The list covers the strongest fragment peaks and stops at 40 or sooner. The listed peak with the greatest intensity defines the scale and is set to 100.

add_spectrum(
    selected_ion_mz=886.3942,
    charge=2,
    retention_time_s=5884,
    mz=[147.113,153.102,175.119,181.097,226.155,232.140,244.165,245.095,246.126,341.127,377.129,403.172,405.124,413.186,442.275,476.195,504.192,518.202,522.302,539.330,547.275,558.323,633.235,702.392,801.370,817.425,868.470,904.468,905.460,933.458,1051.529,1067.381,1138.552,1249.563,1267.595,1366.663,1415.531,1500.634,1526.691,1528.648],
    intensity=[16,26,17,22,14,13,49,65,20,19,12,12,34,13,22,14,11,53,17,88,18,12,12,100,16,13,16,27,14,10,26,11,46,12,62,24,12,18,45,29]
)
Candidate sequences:
1. RMDDPEC[Carbamidomethyl]YFNSLPK, very strong, 99%
Mods: carbamidomethylation on C7; Formula: C76H114N20O25S2; Mass error: +1.9 ppm; Share of listed intensity explained: 17%; Backbone bonds with an ion: 7 of 13; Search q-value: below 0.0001; Organism: Homo sapiens; Precursor neutral mass: 1770.774 Da; Order not fixed by the main ion series: R1-D3, P5-Y8, N10-S11
Peak annotations: y1 at 147.11, y2-H2O at 226.16, y2 at 244.17, b3 at 403.17, b4 at 518.20, y5 at 558.32, b8 at 1067.38, b11 at 1415.53
Probably co-isolated: PM[Oxidation]C[Carbamidomethyl]VESFSDYPPLGR (2+, m/z 885.89): y1 at 175.12, y2 at 232.14, b2 at 245.10, b3 at 405.12, y4 at 442.28, b4 at 504.19, y5 at 539.33, b5 at 633.24, y6 at 702.39, y7 at 817.43, y10 at 1138.55, y11 at 1267.60, y12 at 1366.66, y13 at 1526.69

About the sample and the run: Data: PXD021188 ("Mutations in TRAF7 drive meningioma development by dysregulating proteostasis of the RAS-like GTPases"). Species sampled: Homo sapiens. Sample details: material: primary meningeal cells; extract: tryptic digest, total proteome. Digestion of the proteins employed trypsin. Analysis was carried out on Q Exactive HF.